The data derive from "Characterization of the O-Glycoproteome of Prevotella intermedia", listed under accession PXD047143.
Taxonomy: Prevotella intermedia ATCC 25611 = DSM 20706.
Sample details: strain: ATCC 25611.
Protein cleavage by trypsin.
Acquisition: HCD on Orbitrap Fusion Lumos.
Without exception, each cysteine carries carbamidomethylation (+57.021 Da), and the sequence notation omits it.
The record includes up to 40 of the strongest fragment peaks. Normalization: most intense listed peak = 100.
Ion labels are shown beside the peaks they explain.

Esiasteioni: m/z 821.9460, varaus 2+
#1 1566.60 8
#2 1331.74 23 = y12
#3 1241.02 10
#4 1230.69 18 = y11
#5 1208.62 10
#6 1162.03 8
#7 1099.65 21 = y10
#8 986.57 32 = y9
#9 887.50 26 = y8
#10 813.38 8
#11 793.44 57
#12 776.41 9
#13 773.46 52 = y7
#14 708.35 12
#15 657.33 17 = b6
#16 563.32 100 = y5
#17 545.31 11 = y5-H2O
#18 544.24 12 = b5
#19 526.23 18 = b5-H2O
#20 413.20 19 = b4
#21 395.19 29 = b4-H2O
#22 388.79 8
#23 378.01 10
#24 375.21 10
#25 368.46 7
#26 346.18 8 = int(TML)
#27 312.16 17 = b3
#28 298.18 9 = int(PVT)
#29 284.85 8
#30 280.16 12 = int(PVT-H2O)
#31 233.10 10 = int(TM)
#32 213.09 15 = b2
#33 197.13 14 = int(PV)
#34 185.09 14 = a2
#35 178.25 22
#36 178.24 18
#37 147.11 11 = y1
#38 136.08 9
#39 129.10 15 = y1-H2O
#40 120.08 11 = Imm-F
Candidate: DPVTMLVNPLPATFK (confidence 0.99)
PTMs: none
Mass error: -1.6 ppm
Bond coverage: 9 of 14
Order not fixed by the main ion series: D1-P2, P9-L10, P11-F14